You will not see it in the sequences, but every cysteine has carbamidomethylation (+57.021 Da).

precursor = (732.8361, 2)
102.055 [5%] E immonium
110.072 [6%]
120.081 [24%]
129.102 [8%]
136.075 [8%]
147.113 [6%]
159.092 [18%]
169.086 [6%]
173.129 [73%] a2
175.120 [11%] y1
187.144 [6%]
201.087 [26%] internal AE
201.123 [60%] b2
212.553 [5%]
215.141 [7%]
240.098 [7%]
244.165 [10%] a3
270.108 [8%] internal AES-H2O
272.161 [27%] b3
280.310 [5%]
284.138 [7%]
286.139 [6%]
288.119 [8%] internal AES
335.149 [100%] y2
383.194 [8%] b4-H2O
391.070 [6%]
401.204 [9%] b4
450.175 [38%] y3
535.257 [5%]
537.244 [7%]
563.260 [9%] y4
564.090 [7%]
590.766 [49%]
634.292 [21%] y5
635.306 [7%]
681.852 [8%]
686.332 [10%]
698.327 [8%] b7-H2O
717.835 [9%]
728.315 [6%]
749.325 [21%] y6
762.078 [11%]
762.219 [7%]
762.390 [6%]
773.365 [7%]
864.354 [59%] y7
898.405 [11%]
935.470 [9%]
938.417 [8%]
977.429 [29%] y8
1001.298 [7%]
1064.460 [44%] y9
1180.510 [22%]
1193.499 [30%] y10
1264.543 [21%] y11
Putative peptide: SLAESIDDALN[+0.9840]CR
How sure: 99%
Elemental formula: C58H97N17O25S | Monoisotopic mass: 1463.6562 Da | Precursor mass error: +1.0 ppm | Share of listed intensity explained: 66% | Bonds covered: 11 of 12 | Source protein: IQ motif and SEC7 domain-containing protein 1 (IQSEC1, Q6DN90) | Location: 249-261 | Protein's organism: Homo sapiens | Measured neutral mass: 1463.658 Da

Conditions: The sample analysed here came from Homo sapiens. Recorded for this sample: strain: U2OS; extract: His10-SUMO-2 conjugate purification (denaturing). Enzyme used for proteolysis: trypsin. Spectra were acquired by HCD fragmentation.